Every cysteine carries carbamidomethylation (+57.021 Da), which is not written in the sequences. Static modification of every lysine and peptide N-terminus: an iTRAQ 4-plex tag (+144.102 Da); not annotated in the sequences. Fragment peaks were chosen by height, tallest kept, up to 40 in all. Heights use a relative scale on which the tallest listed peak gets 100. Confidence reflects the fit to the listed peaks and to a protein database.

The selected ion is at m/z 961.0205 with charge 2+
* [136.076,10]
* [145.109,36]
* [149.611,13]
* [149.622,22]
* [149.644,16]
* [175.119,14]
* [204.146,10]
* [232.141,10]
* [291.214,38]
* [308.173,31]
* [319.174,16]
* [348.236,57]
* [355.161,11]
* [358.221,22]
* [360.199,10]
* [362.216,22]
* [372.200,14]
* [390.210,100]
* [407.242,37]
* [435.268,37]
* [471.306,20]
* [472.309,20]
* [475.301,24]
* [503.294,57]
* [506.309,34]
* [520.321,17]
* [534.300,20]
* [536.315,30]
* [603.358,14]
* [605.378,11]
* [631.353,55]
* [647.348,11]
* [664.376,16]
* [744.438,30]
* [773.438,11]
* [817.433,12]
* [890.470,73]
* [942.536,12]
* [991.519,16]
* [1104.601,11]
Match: SSALQWLTPEQTSGK (99%)
Modified residues: only the fixed ones
Error: +3.5 ppm
Share of listed intensity explained: 66%
Backbone bonds with an ion: 13 of 14
Organism: Mus musculus
Stretches of unproven order: P9-E10
Annotated peaks: {"y1": 291.214, "y2": 348.236, "y3": 435.268, "y4": 536.315, "y5": 664.376, "y7": 890.470, "y8": 991.519, "y9": 1104.601, "b1": 232.141, "b2": 319.174, "b3": 390.210, "b4": 503.294, "b5": 631.353, "b6": 817.433, "y5-NH3": 647.348, "b3-H2O": 372.200, "a1": 204.146, "a3": 362.216, "a4": 475.301, "a5": 603.358, "internal PEQ": 355.161, "intact tag": 145.109}

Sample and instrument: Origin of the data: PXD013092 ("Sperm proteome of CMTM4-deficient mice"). Biological source: Mus musculus. Sample details: material: sperm; itraq mix: Cmtm4 knockout and wild type. For digestion, trypsin was used. The instrument in this experiment was Q Exactive.